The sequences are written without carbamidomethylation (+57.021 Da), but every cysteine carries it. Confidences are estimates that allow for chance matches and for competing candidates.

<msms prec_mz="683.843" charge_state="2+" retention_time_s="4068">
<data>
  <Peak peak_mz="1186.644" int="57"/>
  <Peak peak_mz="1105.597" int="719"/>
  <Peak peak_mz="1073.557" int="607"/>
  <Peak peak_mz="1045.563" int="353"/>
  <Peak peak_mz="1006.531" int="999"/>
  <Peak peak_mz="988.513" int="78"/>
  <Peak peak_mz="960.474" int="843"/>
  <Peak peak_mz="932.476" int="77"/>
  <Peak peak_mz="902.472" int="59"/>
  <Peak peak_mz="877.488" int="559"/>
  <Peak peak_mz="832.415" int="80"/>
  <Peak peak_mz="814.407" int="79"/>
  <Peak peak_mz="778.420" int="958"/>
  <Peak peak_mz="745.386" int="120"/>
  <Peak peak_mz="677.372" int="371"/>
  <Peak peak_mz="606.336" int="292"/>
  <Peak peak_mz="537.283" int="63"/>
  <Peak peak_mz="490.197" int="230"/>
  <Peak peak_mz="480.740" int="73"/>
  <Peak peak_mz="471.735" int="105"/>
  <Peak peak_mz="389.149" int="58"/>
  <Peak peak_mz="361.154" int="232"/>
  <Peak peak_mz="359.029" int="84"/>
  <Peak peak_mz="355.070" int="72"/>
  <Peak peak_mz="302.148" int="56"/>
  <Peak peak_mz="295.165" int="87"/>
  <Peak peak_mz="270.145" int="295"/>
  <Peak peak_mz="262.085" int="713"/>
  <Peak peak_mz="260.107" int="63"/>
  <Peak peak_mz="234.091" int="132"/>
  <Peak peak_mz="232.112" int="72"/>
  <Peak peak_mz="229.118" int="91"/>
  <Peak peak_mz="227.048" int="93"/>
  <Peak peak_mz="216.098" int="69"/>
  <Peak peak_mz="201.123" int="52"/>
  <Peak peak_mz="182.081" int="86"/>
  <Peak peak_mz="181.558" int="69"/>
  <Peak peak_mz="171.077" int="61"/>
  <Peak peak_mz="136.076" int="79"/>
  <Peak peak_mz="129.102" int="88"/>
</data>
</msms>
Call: TCVEVTAGNRLF
Confidence in the match: 0.99
Mods: only the fixed ones
Formula: C58H95N17O19S
Share of listed intensity explained: 61%
Protein match: Structural maintenance of chromosomes protein 3 (SMC3, Q9UQE7)
Location: 548-559
Precursor neutral mass: 1365.671 Da
Matched peaks: 1006.531 = y9, 778.420 = y7, 1105.597 = y10, 262.085 = b2, 877.488 = y8, 677.372 = y6, 606.336 = y5, 361.154 = b3, 490.197 = b4, 234.091 = a2, 229.118 = int(VE), 988.513 = y9-H2O, 232.112 = int(CV-CO), 260.107 = int(CV), 389.149 = int(CVE), 201.123 = int(VT)

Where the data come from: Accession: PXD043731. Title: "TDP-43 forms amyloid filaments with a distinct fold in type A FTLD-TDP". Organism(s): Homo sapiens. Sarkosyl-insoluble, pronase-treated TDP-43 filaments dissolved in HFIP, reduced, alkylated, chymotrypsin-digested, STAGE-tip fractionated; nanoLC C18 (HSS T3) on Orbitrap Eclipse, DDA HCD MS2. For digestion, chymotrypsin was used. Fragmentation: HCD; instrument: Orbitrap Eclipse.